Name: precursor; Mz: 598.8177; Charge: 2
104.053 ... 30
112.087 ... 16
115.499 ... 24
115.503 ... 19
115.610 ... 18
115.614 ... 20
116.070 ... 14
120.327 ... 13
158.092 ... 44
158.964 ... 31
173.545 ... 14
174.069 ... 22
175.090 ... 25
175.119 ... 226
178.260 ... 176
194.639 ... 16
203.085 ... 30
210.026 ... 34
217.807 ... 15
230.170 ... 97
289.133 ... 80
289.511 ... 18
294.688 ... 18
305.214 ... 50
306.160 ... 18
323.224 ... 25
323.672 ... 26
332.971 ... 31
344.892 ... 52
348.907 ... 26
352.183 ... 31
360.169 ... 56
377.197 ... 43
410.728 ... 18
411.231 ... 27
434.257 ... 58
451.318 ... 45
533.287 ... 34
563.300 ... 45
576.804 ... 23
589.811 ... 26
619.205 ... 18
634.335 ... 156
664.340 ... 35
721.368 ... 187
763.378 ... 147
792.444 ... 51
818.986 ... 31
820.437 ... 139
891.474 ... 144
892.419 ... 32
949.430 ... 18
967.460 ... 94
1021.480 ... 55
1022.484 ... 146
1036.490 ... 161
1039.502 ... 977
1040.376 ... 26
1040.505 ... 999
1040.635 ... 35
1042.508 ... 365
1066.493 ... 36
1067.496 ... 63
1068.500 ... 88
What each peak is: 104.05 is Imm-M, 112.09 is Imm-R-17, 158.09 is y1-17, 175.12 is y1, 289.13 is y2-17, 305.21 is intact tag, 306.16 is y2, 360.17 is y3-17, 377.20 is y3, 434.26 is b1, 533.29 is y5, 563.30 is b2, 589.81 is prec-18^2, 634.34 is y6, 721.37 is b4, 763.38 is y7, 792.44 is a5, 820.44 is b5, 891.47 is b6
Call: (+304.21)-EETGVAMR (confident)
PTMs: a TMTpro tag on the N-terminus | Backbone bonds with an ion: 7 of 7 | From protein: Protein-glutamine gamma-glutamyltransferase 2 (Tgm2, P21981) | Residues: 469-476 | Species: Mus musculus | Neutral mass: 1195.621 Da | Order not fixed by the main ion series: none

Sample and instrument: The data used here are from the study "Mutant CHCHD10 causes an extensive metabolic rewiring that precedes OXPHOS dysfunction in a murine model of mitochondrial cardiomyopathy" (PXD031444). Sampled organism(s): Mus musculus. Experimental condition: material: heart. The digesting enzyme was trypsin. The instrument in this experiment was Orbitrap Fusion Lumos; ions were fragmented by HCD.